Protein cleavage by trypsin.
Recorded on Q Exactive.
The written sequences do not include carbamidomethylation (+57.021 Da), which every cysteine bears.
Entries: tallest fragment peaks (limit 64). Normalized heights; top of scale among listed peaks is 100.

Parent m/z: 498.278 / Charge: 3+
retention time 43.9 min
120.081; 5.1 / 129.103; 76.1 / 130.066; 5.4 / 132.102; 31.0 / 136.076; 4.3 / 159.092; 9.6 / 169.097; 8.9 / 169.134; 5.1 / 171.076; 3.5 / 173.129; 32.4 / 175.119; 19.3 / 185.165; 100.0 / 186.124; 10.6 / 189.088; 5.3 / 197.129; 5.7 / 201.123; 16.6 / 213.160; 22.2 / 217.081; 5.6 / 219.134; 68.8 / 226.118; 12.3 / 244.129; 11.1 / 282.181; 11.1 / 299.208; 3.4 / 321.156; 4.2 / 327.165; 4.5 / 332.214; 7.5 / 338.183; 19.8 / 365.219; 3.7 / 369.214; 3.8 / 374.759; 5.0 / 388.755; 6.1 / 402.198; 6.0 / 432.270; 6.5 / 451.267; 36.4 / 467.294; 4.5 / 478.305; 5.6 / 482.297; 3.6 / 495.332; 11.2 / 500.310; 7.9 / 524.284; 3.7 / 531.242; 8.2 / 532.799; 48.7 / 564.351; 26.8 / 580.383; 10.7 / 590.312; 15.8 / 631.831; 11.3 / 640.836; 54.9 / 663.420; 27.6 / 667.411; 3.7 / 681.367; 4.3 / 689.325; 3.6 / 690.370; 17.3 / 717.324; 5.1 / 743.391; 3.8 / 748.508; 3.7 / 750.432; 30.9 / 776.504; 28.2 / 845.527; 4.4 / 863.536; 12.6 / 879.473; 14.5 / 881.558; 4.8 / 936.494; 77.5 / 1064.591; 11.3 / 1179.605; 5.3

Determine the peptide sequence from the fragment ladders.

The precursor appears at m/z 498.278 with charge 3+; its neutral mass is 1491.812 Da.

y ions in order from the C-terminus, measured from water plus a proton (19.018):
y1 175.119: +156.101 = R
y2 338.183: +163.064 = Y
y3 451.267: +113.084 = L/I
y4 564.351: +113.084 = L/I
y5 750.432: +186.081 = W
y6 879.473: +129.041 = E
y7 936.494: +57.021 = G
y8 1064.591: +128.097 = K
End of the y ladder to MH+: 428.23 = a gap, not read here

From a start of one proton (1.007), the b ions read from the N-terminal end:
b2 213.160: +212.153 = a gap that could be L/I + V
b? 743.391: +530.231 = a gap, not read here

Given the precursor mass, the b ion at 213.160 and the y ion at 1064.591 break bonds that are 216.08 apart: a gap that could be D + T, or E + S

What the steps support is [gap 212.153][gap 216.08]KGEWLLYR; they leave the rest open. I and L are not distinguished.

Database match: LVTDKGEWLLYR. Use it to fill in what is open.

Gap 212.153 -> LV (212.152)
Gap 216.08 -> TD (216.075)
Its calculated mass is 1491.809 Da, and the precursor gives 1491.812.

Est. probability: 0.99
Fragment annotation: 136.076 imm. Y | 159.092 imm. W | 173.129 int VT-CO | 175.119 y1+ | 185.165 a2+ | 186.124 int KG | 189.088 int TD-CO | 201.123 int VT | 213.160 b2+ | 217.081 int TD | 244.129 int DK | 321.156 y2-NH3+ | 338.183 y2+ | 402.198 int TDKG | 451.267 y3+ | 524.284 y8-NH3++ | 532.799 y8++ | 564.351 y4+ | 590.312 y9++ | 631.831 y10-H2O++ | 640.836 y10++ | 681.367 y11-H2O++ | 690.370 y11++ | 743.391 b7+ | 750.432 y5+ | 879.473 y6+ | 936.494 y7+ | 1064.591 y8+
Apparently also in the isolation window: IGKPVPALSI (2+), giving 132.102 y1+ | 219.134 y2+ | 299.208 b3+ | 332.214 y3+ | 495.332 b5+ | 500.310 y5+ | 663.420 b7+ | 776.504 b8+ | 863.536 b9+ | 881.558 y9+